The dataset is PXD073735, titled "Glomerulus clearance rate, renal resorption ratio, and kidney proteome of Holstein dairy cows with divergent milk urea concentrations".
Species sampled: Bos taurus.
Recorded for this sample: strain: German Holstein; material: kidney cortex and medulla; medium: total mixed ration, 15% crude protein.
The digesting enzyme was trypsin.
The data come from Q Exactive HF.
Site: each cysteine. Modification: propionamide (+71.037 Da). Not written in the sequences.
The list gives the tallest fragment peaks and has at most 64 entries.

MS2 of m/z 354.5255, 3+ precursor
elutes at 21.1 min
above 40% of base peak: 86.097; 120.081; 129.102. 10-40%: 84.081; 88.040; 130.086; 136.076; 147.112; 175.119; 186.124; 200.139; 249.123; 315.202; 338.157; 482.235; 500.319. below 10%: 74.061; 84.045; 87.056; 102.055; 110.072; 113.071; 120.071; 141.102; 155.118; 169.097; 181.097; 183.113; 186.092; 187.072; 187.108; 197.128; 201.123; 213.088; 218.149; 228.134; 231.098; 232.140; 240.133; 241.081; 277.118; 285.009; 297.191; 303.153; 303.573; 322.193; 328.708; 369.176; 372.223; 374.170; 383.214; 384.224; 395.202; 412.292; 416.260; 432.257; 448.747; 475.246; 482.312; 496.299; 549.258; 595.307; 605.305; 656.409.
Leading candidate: FEEGVGKPAK [0.99]
Formula: C48H76N12O15
Calculated mass: 1060.5553 Da
Precursor error: -0.6 ppm
Intensity explained: 54%
Bonds covered: 6 of 9
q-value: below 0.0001
Protein's organism: Bos taurus
Order taken from the database: F1-E2, G4-V5, G6-K7
Fragment ions:
  74.061 y1 2+
  84.045 immonium E-H2O
  84.081 immonium K-NH3
  102.055 immonium E
  120.081 immonium F
  129.102 y1-H2O
  130.086 y1-NH3
  147.112 y1
  200.139 y2-H2O
  201.123 y2-NH3
  218.149 y2
  249.123 a2
  277.118 b2
  297.191 y3-H2O
  315.202 y3
  328.708 y7 2+
  384.224 y8-H2O 2+
  448.747 y9-H2O 2+
  500.319 y5
  656.409 y7